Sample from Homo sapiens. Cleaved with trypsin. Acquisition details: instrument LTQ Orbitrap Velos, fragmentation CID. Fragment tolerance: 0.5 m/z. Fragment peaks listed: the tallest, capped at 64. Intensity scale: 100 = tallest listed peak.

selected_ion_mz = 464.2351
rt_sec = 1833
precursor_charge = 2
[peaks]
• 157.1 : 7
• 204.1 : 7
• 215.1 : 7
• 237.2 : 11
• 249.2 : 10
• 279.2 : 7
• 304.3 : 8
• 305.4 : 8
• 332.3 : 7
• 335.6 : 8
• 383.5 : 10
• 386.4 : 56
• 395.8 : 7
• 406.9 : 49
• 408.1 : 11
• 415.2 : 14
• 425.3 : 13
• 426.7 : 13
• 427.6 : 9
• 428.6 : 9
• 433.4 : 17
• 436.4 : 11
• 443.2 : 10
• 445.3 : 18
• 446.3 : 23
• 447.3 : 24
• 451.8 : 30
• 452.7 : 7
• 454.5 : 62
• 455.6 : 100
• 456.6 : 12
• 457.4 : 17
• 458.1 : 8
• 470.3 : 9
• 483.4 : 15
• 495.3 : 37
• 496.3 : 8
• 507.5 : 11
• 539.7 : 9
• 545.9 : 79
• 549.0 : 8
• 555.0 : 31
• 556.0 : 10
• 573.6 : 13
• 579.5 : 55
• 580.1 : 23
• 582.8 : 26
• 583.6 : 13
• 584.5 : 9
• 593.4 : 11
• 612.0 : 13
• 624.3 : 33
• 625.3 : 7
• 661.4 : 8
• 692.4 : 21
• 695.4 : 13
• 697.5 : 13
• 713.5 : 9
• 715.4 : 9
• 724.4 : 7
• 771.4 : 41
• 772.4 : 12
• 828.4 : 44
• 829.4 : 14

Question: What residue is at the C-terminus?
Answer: K = lysine.

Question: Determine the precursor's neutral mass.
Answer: 926.456 Da, from (m/z − 1.00728) × 2.

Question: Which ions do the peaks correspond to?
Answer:
- y2 +GK, 204.1
- y3 +Q, 332.3
- y4 +Y, 495.3
- y5 +E, 624.3
- y6 +F, 771.4
- y6²⁺, 386.4
- y7 +G, 828.4
- b2 +VG, 157.1
- b3 +F, 304.3
- b4 +E, 433.4
- b6 +YQ, 724.4
- b4-H2O, 415.2
- precursor-H2O²⁺, 455.6
- y4 13C, 496.3
- y5 13C, 625.3
- y6 13C, 772.4
- y7 13C, 829.4

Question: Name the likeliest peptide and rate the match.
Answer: VGFEYQGK
Posterior probability: 0.99

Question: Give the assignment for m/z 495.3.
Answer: The ion observed at m/z 495.3 is y4. It represents the last 4 residues (YQGK), charge 1+.

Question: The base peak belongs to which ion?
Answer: Assignment for m/z 455.6: precursor-H2O²⁺, i.e. the whole peptide after loss of water.